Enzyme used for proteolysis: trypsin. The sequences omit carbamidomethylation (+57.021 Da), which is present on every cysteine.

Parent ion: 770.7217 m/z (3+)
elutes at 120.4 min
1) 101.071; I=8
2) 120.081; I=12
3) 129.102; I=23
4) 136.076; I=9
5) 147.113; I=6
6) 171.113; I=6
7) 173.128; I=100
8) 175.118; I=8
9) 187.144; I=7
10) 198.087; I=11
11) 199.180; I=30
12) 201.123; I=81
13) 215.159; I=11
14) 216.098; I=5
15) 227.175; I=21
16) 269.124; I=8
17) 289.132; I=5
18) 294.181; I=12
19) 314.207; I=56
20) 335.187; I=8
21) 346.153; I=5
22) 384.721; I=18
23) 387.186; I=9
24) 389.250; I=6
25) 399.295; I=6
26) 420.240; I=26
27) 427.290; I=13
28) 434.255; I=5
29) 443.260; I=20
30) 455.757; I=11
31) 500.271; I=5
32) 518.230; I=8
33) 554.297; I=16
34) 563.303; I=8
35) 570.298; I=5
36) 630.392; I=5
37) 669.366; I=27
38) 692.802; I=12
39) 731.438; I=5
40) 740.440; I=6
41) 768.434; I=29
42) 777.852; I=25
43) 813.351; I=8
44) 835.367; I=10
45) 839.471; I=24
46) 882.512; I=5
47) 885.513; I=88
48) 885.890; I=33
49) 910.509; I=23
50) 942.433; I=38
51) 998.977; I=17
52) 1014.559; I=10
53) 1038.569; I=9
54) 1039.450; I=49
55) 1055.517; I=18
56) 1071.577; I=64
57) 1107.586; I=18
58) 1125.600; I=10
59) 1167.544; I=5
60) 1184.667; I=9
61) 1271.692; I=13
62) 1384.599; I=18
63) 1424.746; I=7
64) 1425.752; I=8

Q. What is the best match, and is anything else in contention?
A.
1) TVLIITDGIGCKPDSTCNAFK - 0.99

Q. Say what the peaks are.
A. 147.11 is y1 +K, 294.18 is y2 +F, 1039.45 is y9, 1167.54 is y10 +K, 1384.60 is y12 +GC, 692.80 is y12²⁺, 777.85 is y14²⁺ +GI, 835.37 is y15²⁺ +D, 885.89 is y16²⁺ +T, 942.43 is y17²⁺ +I, 998.98 is y18²⁺ +I, 1055.52 is y19²⁺ +L, 201.12 is b2 +TV, 314.21 is b3 +L, 427.29 is b4 +I, 1271.69 is b12, 129.10 is y1-H2O, 1125.60 is b11-H2O, 173.13 is a2, 399.30 is a4, 171.11 is internal GI, 199.18 is internal LI-CO, 227.18 is internal LI, 289.13 is internal CK, 346.15 is internal GCK, 387.19 is internal ITDG, 120.08 is immonium F

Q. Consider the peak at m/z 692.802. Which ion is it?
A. It is y12²⁺ at m/z 692.802: the last 12 residues (GCKPDSTCNAFK), charge 2+.